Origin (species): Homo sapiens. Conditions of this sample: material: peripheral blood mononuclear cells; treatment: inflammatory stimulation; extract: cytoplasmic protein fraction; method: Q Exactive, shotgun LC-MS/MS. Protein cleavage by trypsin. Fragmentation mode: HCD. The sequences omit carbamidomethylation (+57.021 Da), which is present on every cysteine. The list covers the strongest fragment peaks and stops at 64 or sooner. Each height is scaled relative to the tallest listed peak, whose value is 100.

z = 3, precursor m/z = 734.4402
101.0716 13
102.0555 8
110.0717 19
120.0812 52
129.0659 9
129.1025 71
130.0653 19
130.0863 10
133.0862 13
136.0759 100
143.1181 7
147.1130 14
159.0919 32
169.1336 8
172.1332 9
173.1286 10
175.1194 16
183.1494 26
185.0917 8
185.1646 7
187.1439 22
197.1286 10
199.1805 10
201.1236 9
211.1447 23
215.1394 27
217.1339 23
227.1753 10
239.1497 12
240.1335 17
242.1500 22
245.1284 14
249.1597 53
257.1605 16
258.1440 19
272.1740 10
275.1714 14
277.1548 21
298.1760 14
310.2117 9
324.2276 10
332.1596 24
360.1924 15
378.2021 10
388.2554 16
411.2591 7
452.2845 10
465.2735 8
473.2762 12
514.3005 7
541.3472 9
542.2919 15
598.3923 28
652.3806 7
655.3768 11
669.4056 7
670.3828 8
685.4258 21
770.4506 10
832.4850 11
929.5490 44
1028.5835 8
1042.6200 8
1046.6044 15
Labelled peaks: Imm-Q at 101.0716, Imm-F at 120.0812, y(1)-H2O at 129.1025, y(1)-NH3 at 130.0863, Imm-Y at 136.0759, y(1) at 147.1130, Imm-W at 159.0919, int. LP-CO at 183.1494, int. SP at 185.0917, int. LT-CO at 187.1439, int. LT-H2O at 197.1286, int. IL-CO at 199.1805, int. LP at 211.1447, int. LT at 215.1394, int. PF-CO at 217.1339, int. IL at 227.1753, int. LQ at 242.1500, int. PF at 245.1284, a(2) at 249.1597, y(2)-H2O at 257.1605, y(2)-NH3 at 258.1440, y(2) at 275.1714, b(2) at 277.1548, int. SPI at 298.1760, int. ILP at 324.2276, int. PFS at 332.1596, b(3)-H2O at 360.1924, b(3) at 378.2021, y(3) at 388.2554, int. SPII at 411.2591, int. PIIQ at 452.2845, y(8)^2 at 465.2735, b(4)-H2O at 473.2762, int. KWIL at 541.3472, y(5) at 598.3923, int. PFSPII at 655.3768, y(6) at 685.4258, y(7) at 832.4850, y(8) at 929.5490, b(8)-H2O at 1028.5835, y(9) at 1042.6200, b(8) at 1046.6044
Hits:
1) YLTILQKWILPFSPIIQK (prob. 99%)
Calculated mass: 2200.3024 Da
Share of listed intensity explained: 79%
Bonds covered: 11 of 17
From protein: Baculoviral IAP repeat-containing protein 1 (NAIP, Q13075)
Order taken from the database: Y1-L2, I4-W8, P14-I15